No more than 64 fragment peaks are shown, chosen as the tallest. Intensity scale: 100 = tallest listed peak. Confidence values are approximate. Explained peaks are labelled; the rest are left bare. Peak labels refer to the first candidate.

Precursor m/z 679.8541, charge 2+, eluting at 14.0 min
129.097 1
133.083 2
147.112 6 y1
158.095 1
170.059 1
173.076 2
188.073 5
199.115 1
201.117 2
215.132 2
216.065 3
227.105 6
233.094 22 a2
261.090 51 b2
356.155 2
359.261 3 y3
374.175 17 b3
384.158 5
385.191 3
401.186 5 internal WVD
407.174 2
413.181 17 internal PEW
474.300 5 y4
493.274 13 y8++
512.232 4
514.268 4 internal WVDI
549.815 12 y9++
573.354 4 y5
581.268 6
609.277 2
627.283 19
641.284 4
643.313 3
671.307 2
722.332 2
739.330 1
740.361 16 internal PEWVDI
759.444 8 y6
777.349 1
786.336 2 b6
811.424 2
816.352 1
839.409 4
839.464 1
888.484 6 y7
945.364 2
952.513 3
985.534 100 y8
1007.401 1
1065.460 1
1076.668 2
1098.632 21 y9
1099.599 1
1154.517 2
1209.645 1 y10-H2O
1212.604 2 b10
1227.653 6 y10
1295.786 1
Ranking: {"MELPEWVDIVK": 0.99}
Modified residues: none
Mass error: -1.1 ppm
Share of listed intensity explained: 74%
Cleavages seen: 9 of 10
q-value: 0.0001

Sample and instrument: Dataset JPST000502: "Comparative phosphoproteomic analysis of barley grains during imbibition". Experimental condition: organism: Hordeum vulgare; strain: Golden Promise; material: embryo; extract: phosphopeptide enrichment (HAMMOC, titania). Proteins were subjected to digestion with trypsin. Acquisition instrument: TripleTOF 5600.